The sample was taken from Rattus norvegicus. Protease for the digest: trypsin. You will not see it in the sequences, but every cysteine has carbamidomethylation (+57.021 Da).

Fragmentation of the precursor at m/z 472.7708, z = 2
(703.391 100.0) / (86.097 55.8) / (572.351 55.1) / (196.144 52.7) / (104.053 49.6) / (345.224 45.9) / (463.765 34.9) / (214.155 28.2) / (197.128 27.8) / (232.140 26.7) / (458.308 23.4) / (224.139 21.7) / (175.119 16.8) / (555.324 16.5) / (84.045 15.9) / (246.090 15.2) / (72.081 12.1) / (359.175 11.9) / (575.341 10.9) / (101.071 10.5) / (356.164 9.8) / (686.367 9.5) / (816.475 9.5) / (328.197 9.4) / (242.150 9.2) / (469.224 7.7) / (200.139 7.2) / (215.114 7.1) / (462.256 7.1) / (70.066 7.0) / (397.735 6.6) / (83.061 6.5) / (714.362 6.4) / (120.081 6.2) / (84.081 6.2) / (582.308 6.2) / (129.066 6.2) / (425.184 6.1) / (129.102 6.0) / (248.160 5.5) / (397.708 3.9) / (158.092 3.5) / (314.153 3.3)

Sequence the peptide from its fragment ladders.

Given a precursor m/z of 472.7708 and a charge of 2+, the neutral mass equals 943.527 Da.

y ladder (C-terminus first), start = water + proton (19.018):
y1 175.119: +156.101 = R
y2 232.140: +57.021 = G
y3 345.224: +113.084 = L/I
y4 458.308: +113.084 = L/I
y5 572.351: +114.043 = N
y6 703.391: +131.040 = M
y7 816.475: +113.084 = L/I
Last y -> MH+ (whole peptide): 128.06 = Q

The peptide in the match is QLMNLLGR, at 943.527 Da by calculation. Note that the steps do not separate L from I.

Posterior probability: 0.99
Fragment matches: [(703.391, "y6"), (86.097, "immonium L/I"), (572.351, "y5"), (104.053, "immonium M"), (345.224, "y3"), (463.765, "precursor-H2O^2"), (214.155, "a2"), (232.140, "y2"), (458.308, "y4"), (224.139, "b2-H2O"), (175.119, "y1"), (555.324, "y5-NH3"), (84.045, "immonium Q-NH3"), (246.090, "internal MN"), (359.175, "internal LMN"), (101.071, "a1"), (356.164, "b3-NH3"), (686.367, "y6-NH3"), (816.475, "y7"), (328.197, "y3-NH3"), (242.150, "b2"), (469.224, "b4-H2O"), (215.114, "y2-NH3"), (582.308, "b5-H2O"), (158.092, "y1-NH3")]